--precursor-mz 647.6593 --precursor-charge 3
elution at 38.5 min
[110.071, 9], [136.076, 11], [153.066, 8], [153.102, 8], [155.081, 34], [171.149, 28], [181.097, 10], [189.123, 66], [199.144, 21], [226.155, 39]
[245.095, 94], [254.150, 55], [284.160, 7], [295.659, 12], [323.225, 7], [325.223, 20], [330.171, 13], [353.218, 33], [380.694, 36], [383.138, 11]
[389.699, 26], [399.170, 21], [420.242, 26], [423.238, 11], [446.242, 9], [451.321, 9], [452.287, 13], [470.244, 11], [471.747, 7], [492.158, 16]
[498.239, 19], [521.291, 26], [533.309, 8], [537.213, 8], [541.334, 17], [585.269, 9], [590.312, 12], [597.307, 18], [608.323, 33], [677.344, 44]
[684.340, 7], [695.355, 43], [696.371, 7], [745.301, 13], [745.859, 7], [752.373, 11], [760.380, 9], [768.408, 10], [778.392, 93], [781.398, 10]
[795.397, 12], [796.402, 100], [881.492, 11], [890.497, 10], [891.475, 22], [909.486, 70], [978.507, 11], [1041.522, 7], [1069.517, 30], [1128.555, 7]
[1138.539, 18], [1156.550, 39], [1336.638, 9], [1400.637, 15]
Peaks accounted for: b5 (796.402), internal PM[Oxidation] (245.095), b5-H2O (778.392), b6 (909.486), y2 (189.123), internal PGV (254.150), b4-H2O (677.344), b4 (695.355), b8 (1156.550), internal PG (155.081), b3 (608.323), internal PGVV (353.218), b7 (1069.517), internal VV-CO (171.149), b1 (420.242), b2 (521.291), b6-H2O (891.475), internal VV (199.144), internal PM[Oxidation]PG (399.170), internal PM[Oxidation]PGV (498.239), internal PM[Oxidation]PGVV (597.307), b8-H2O (1138.539), y6 (541.334), internal C[Carbamidomethyl]SPM[Oxidation] (492.158), b10 (1400.637), internal PGVVV (452.287), b3-H2O (590.312), a6 (881.492), a5 (768.408), b10-CH4SO (1336.638), a8 (1128.555), a7 (1041.522)
Hits:
#1 [TMTpro]-DTSSTLC[Carbamidomethyl]SPM[Oxidation]PGVVVA, probability 65%
#2 [TMTpro]-DTSSTLC[Carbamidomethyl]SP[Oxidation]MPGVVVA, probability 30%
The doubt is over which residue is modified.
Taxon: Mus musculus
Measured neutral mass: 1939.956 Da

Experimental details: The sample is from Mus musculus. Experimental condition: extract: streptavidin-enriched biotinylated proteins; fraction: fraction 5. The proteins had been digested by trypsin. The data were collected using HCD fragmentation.